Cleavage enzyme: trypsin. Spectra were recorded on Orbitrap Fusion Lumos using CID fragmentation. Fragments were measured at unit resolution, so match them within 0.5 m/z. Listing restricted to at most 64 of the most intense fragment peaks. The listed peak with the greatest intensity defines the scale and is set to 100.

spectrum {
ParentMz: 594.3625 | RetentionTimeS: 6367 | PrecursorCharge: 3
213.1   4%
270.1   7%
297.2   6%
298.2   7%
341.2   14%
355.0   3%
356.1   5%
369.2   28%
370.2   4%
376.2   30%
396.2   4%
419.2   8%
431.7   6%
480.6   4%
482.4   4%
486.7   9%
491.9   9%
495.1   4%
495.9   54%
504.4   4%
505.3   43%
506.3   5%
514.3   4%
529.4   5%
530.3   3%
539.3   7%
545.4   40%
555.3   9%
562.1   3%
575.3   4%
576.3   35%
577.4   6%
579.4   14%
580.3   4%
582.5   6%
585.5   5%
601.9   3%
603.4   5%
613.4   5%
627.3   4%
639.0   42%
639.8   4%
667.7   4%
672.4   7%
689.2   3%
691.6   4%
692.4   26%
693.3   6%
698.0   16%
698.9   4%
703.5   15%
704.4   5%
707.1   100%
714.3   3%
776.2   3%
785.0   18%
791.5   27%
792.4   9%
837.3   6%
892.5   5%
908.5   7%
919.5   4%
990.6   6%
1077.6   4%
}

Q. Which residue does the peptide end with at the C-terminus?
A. Lysine (K).

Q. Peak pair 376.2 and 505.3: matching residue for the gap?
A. The match is glutamate (E): gap 129.1, residue mass 129.0.

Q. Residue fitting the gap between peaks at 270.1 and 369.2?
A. A gap of 99.1 fits valine (V), residue mass 99.1.

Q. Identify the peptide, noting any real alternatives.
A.
  VLGVPIIVQASQAEK[TMT6plex] | 99%

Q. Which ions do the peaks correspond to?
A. y1+ = 376.2; y2+ = 505.3; y3+ = 576.3; y6++ = 431.7; y8++ = 545.4; y9++ = 601.9; y11++ = 707.1; y13++ = 785.0; b2+ = 213.1; b3+ = 270.1; b4+ = 369.2; b6+ = 579.4; b7+ = 692.4; b9+ = 919.5; b11+ = 1077.6; b11++ = 539.3; b12++ = 603.4; b13++ = 639.0; b14++ = 703.5; y11-H2O++ = 698.0; a4+ = 341.2; b10-H2O++ or y7-H2O++ = 486.7; y7++ or b10++ = 495.9; b8+ or y5+ = 791.5; b4+ M+1 = 370.2; y2+ M+1 = 506.3; y3+ M+1 = 577.4; b6+ M+1 = 580.3; b7+ M+1 = 693.3

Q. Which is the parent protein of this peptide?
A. RNA-binding protein 39 (RBM39, Q14498), residues 218 to 232.

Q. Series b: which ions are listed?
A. b2, b3, b4, b6, b7, b9, b11, b12, b13 and b14.

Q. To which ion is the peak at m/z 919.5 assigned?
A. The ion b9+ gives the peak at m/z 919.5; it corresponds to the first 9 residues (VLGVPIIVQ), charge 1+.